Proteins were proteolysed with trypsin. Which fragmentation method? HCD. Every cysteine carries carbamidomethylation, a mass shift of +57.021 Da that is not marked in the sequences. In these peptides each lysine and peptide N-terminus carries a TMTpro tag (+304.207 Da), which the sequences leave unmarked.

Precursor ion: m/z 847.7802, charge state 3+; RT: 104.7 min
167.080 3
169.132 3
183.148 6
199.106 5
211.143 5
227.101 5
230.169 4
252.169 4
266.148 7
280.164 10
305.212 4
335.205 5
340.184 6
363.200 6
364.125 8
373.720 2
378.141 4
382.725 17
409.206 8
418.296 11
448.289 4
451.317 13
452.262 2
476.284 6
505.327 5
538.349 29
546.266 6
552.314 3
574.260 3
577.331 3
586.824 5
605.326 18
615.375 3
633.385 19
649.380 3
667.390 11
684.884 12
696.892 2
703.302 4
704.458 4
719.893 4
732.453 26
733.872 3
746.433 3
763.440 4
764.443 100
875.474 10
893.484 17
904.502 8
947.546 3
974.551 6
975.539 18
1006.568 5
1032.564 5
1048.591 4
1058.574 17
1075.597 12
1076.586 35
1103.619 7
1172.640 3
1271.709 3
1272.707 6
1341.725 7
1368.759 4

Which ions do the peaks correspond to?
451.317 -> y1 | 538.349 -> y2 | 667.390 -> y3 | 764.443 -> y4 | 382.725 -> y4^2 | 893.484 -> y5 | 1006.568 -> y6 | 1103.619 -> y7 | 552.314 -> y7^2 | 733.872 -> y10^2 | 418.296 -> b1 | 505.327 -> b2 | 633.385 -> b3 | 732.453 -> b4 | 974.551 -> b7 | 1075.597 -> b8 | 1271.709 -> b10 | 649.380 -> y3-H2O | 746.433 -> y4-H2O | 373.720 -> y4-H2O^2 | 875.474 -> y5-H2O | 586.824 -> y8-H3PO4^2 | 1368.759 -> y10-H3PO4 | 684.884 -> y10-H3PO4^2 | 615.375 -> b3-H2O | 1058.574 -> b8-NH3 | 704.458 -> a4 | 183.148 -> internal-PI-CO | 199.106 -> internal-TP | 211.143 -> internal-PI | 227.101 -> internal-EP | 340.184 -> internal-PIE | 364.125 -> internal-PVS[+79.9663] | 378.141 -> internal-S[+79.9663]PI | 574.260 -> internal-PVS[+79.9663]PI | 703.302 -> internal-PVS[+79.9663]PIE | 305.212 -> cleaved tag

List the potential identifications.
LSQVNGATPVS[+79.9663]PIEPESK
Confidence: high

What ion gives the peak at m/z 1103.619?
At m/z 1103.619 the ion is y7, which denotes the last 7 residues (PIEPESK), charge 1+.

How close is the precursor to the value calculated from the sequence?
The computed m/z is 847.7868; the error is therefore -7.7 ppm.